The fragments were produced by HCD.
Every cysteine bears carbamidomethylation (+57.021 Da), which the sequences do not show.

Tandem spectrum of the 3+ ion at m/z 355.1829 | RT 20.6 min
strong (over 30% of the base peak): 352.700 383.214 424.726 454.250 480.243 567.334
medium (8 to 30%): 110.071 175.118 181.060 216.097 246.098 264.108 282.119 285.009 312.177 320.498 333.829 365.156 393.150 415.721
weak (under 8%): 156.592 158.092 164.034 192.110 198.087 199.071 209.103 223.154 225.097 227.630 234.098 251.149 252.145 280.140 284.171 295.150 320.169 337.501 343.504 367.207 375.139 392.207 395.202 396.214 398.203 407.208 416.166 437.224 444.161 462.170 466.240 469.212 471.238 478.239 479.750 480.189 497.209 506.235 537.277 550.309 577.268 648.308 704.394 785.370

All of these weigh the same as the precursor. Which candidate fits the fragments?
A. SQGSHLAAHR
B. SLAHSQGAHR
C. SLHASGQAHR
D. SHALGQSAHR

A, peptide SQGSHLAAHR. Matched fragment ions of the b and y series: 15 for A, 5 for B, 5 for C and 7 for D.

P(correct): 0.99
Matched peaks: {"175.118": "y1 +R", "312.177": "y2 +H", "156.592": "y2²⁺", "383.214": "y3 +A", "192.110": "y3²⁺", "454.250": "y4 +A", "227.630": "y4²⁺", "567.334": "y5 +L", "284.171": "y5²⁺", "704.394": "y6 +H", "352.700": "y6²⁺", "396.214": "y7²⁺ +S", "424.726": "y8²⁺ +G", "216.097": "b2 +SQ", "497.209": "b5 +GSH", "158.092": "y1-NH3", "295.150": "y2-NH3", "437.224": "y4-NH3", "550.309": "y5-NH3", "415.721": "y8-H2O²⁺", "479.750": "y9-H2O²⁺", "480.243": "y9-NH3²⁺", "198.087": "b2-H2O", "199.071": "b2-NH3", "469.212": "a5", "209.103": "int. AH", "223.154": "int. HL-CO", "225.097": "int. SH", "251.149": "int. HL", "264.108": "int. GSH-H2O", "280.140": "int. AAH", "282.119": "int. GSH", "395.202": "int. GSHL", "110.071": "Imm-H"}